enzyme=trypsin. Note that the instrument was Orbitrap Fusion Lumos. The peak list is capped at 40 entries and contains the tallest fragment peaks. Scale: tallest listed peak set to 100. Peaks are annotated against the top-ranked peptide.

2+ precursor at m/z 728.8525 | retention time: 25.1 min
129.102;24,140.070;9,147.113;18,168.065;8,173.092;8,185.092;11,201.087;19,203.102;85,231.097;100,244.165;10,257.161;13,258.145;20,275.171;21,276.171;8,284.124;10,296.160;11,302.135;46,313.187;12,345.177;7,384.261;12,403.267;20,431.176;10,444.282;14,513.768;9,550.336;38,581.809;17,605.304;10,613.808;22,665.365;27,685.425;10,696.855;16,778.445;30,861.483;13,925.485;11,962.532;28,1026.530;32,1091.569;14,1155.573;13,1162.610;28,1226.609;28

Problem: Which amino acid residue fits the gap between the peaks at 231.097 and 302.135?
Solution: Gap of 71.038 observed, consistent with residue mass 71.037 for alanine (A).

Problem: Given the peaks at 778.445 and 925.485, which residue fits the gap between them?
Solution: The gap is 147.040, which matches methionine (M) with oxidation, residue mass 147.035.

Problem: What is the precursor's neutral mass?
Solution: Mass (neutral) 1455.690 Da, computed as (m/z − 1.00728) × 2.

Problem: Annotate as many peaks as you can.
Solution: 147.113 = y1 +K; 275.171 = y2 +Q; 403.267 = y3 +K; 550.336 = y4 +F; 665.365 = y5 +D; 778.445 = y6 +L; 925.485 = y7 +M(+15.99); 1026.530 = y8 +T; 513.768 = y8++; 1155.573 = y9 +E; 1226.609 = y10 +A; 613.808 = y10++; 231.097 = b2 +TE; 302.135 = b3 +A; 431.176 = b4 +E; 129.102 = y1-H2O; 257.161 = y2-H2O; 258.145 = y2-NH3; 861.483 = y7-CH4SO; 962.532 = y8-CH4SO; 1091.569 = y9-CH4SO; 1162.610 = y10-CH4SO; 581.809 = y10-CH4SO++; 284.124 = b3-H2O; 203.102 = a2; 696.855 = parent-CH4SO++; 173.092 = internal EA-CO; 201.087 = internal EA; 276.171 = internal FK

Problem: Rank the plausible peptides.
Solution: TEAETM(+15.99)LDFKQK
Match confidence: firm, 99%